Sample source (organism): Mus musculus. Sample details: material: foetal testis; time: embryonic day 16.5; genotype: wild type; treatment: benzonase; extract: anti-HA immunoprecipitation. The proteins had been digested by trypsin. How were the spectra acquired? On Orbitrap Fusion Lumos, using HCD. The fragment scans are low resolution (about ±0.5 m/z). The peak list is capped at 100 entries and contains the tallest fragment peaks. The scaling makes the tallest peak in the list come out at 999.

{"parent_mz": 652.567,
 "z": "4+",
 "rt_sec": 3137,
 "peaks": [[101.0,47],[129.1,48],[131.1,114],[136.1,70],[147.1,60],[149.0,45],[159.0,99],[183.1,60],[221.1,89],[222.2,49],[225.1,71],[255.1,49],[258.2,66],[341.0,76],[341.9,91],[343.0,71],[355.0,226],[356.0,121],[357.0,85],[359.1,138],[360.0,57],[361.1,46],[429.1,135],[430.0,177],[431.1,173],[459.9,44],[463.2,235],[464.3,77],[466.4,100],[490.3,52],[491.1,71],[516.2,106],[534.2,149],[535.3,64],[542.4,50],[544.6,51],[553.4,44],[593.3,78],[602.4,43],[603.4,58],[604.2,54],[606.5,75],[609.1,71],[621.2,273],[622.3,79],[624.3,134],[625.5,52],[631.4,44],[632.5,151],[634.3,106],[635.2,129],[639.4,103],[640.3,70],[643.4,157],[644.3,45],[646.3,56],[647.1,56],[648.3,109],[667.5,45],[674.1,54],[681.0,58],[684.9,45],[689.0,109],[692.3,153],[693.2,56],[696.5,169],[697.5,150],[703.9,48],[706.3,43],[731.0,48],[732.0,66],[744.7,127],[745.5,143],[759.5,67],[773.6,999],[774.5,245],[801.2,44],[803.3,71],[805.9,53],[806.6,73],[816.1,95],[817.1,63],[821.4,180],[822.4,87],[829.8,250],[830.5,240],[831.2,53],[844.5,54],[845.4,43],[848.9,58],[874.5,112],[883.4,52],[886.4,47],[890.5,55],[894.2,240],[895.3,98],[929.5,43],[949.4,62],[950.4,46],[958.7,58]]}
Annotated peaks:
y5 463.2
y6 534.2
y7 621.2
y8 692.3
y9 821.4
y10 949.4
y13++ 624.3
b2 129.1
b6 593.3
b12++ 632.5
b14++ 744.7
b15++ 773.6
b16++ 829.8
b17++ 894.2
y9-H2O 803.3
a2 101.0
y6-H2O or b15+++ 516.2
precursor-H2O++++ 648.3
y5 isotope 464.3
y6 isotope 535.3
y7 isotope 622.3
y8 isotope 693.2
y9 isotope 822.4
y10 isotope 950.4
Proposed sequence: AGVLHDQREEAGPQGIQEASAGSGSR
Chance of being right: 99%
Also possible: -
Bonds covered: 12 of 25 | Residues whose order the peaks leave open: A1-G2, V3-D6, Q7-G12, G22-R26